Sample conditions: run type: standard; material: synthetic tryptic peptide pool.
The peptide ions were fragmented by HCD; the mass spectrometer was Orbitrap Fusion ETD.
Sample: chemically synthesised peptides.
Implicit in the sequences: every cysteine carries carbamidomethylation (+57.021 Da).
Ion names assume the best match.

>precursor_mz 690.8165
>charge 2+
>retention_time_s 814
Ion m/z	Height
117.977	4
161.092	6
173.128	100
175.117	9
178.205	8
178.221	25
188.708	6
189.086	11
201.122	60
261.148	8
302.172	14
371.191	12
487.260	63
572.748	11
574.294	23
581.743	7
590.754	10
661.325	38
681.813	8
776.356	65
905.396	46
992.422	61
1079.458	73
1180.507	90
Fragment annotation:
* 175.117 = y1
* 487.260 = y4
* 574.294 = y5
* 661.325 = y6
* 776.356 = y7
* 905.396 = y8
* 992.422 = y9
* 1079.458 = y10
* 1180.507 = y11
* 590.754 = y11^2+
* 201.122 = b2
* 302.172 = b3
* 581.743 = y11-H2O^2+
* 371.191 = b4-H2O
* 173.128 = a2
* 681.813 = prec-H2O^2+
* 161.092 = internal-TS-CO
* 189.086 = internal-TS
Best hit: SITSSEDSSPSQR (prob. 99%)
Chemical formula: C53H89N17O26
Precursor error: +1.4 ppm
Matched intensity: 92%
Precursor neutral mass: 1379.618 Da
Residues whose order the peaks leave open: S1-I2, P10-Q12